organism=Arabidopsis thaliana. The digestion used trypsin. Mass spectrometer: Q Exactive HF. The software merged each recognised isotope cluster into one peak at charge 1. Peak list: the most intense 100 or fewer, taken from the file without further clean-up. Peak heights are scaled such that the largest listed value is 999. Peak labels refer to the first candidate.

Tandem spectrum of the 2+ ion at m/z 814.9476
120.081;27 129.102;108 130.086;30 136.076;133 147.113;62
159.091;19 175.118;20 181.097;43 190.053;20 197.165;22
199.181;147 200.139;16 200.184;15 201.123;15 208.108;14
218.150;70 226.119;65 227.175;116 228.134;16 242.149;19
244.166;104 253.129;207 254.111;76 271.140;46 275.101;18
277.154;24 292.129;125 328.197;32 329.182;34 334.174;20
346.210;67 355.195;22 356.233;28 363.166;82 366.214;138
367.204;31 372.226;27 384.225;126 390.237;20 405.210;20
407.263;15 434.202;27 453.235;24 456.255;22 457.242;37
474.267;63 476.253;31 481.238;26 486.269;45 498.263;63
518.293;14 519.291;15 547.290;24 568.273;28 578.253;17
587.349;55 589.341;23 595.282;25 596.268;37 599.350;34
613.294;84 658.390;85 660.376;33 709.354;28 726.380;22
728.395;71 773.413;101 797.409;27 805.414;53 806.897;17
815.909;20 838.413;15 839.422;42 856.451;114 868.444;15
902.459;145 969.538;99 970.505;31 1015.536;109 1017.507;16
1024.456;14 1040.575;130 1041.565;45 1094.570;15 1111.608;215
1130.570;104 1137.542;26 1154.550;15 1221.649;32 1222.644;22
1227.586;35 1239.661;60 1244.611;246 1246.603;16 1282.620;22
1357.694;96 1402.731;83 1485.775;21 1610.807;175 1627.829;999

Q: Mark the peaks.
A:
147.113	y1
244.166	y2
372.226	y3
486.269	y4
599.350	y5
728.395	y6
856.451	y7
969.538	y8
1040.575	y9
1111.608	y10
1239.661	y11
1402.731	y12
227.175	b2
390.237	b3
518.293	b4
589.341	b5
660.376	b6
129.102	y1-H2O
130.086	y1-NH3
355.195	y3-NH3
839.422	y7-NH3
1094.570	y10-NH3
1221.649	y11-H2O
199.181	a2
271.140	int(QAA)
363.166	int(YQA)
384.225	int(QAAL)
405.210	int(IYQ)
434.202	int(YQAA)
476.253	int(IYQA)
136.076	imm. Y
200.184	a2 isotope
1222.644	y11-H2O isotope

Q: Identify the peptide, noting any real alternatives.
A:
1. LIYQAALQELNQPK (near certain)

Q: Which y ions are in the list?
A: y1, y2, y3, y4, y5, y6, y7, y8, y9, y10, y11 and y12.

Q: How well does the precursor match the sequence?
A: Theoretical m/z 814.9540; mass error -7.8 ppm.

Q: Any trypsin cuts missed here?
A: None were missed.